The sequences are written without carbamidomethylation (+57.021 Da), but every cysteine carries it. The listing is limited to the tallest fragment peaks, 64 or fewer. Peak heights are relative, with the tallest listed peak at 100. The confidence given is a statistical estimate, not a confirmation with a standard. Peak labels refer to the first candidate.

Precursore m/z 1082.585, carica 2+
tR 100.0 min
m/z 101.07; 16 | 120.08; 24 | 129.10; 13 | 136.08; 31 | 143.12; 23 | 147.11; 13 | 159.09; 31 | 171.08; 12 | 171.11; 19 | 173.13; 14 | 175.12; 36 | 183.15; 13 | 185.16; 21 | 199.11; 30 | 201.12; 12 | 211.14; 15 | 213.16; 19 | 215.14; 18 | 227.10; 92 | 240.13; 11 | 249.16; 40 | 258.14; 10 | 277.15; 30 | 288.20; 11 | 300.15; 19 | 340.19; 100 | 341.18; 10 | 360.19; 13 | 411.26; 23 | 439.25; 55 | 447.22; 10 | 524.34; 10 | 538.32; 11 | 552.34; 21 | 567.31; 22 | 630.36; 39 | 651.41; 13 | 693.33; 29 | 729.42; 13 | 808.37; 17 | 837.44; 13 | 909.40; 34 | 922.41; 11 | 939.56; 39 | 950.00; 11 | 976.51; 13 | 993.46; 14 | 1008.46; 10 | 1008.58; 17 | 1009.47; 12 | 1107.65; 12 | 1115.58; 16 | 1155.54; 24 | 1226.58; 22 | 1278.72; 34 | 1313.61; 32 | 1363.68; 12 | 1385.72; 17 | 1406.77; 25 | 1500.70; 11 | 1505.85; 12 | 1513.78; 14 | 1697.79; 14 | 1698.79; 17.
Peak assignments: 175.12 (y1 +R), 288.20 (y2 +L), 630.36 (y5 +NEV), 729.42 (y6 +V), 1115.58 (y9 +CP[+15.9949]L), 1385.72 (y12 +GNV), 1513.78 (y13 +Q), 976.51 (y17++), 213.16 (b2 +VL), 439.25 (b4 +PE), 552.34 (b5 +L), 651.41 (b6 +V), 185.16 (a2), 411.26 (a4), 524.34 (a5), 340.19 (int LPE), 567.31 (int PELVQ), 101.07 (Imm-Q)
Match: VLPELVQGNVCP[+15.9949]LVNEVLR (possible)
Measured neutral mass: 2163.155 Da

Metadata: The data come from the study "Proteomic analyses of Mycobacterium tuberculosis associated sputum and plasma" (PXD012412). The study's record names Mycobacterium tuberculosis and Homo sapiens. The sample: extract: FASP tryptic digest. Digestion protease: trypsin. Fragmentation by HCD; spectra measured on Q Exactive.